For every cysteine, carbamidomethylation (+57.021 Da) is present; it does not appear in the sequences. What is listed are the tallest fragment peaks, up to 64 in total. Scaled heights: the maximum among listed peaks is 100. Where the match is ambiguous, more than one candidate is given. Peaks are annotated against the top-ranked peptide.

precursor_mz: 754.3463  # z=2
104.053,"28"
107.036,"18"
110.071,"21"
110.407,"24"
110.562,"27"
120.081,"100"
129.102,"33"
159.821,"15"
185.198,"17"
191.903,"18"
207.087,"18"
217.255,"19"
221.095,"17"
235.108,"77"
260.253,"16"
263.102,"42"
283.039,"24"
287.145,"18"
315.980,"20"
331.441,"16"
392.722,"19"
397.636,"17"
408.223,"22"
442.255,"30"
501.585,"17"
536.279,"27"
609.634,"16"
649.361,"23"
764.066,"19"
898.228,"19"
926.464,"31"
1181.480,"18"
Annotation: 120.081 F immonium, 129.102 y1-H2O, 235.108 a2, 263.102 b2, 408.223 y3, 536.279 y4, 649.361 y5, 926.464 y7
Possible sequences:
- DFFGDNYIQNFK, 0.90
Modifications: none; Formula: C71H94N16O21; Precursor error: +0.1 ppm; Share of listed intensity explained: 43%; Backbone bonds with an ion: 5 of 11; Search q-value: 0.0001; From protein: Ribokinase (RBKS, A0A671TPA2)

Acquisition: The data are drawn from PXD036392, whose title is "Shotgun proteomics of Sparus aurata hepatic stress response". The sample material stems from Sparus aurata. Conditions of this sample: material: liver; trial: overcrowding; time: 54 days. Cleavage enzyme: trypsin. Instrument: Q Exactive.